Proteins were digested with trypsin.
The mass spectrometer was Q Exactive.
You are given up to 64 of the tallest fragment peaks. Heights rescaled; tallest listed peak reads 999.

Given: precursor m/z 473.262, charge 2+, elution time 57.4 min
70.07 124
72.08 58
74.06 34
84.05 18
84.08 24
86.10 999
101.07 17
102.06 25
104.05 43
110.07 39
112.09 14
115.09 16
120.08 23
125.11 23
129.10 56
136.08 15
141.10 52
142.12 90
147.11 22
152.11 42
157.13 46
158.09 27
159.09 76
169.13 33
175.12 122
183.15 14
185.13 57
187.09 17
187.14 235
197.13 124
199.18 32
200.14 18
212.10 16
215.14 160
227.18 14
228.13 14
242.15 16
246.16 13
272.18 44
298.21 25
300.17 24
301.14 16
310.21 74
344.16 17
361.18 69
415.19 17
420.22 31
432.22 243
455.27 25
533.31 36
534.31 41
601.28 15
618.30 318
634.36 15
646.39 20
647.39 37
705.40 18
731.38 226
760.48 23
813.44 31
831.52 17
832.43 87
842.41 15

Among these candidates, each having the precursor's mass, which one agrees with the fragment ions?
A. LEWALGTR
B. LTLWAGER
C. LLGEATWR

B, peptide LTLWAGER. Count of matched b and y ions: 2 for A, 7 for B and 3 for C.

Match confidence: 99%
Peak identities:
175.12 y1
361.18 y3
432.22 y4
618.30 y5
731.38 y6
832.43 y7
215.14 b2
158.09 y1-NH3
344.16 y3-NH3
415.19 y4-NH3
601.28 y5-NH3
301.14 y5-NH3^2+
197.13 b2-H2O
310.21 b3-H2O
187.14 a2
272.18 internal LW-CO
300.17 internal LW
74.06 immonium T
84.05 immonium E-H2O
86.10 immonium L/I
102.06 immonium E
112.09 immonium R-NH3
159.09 immonium W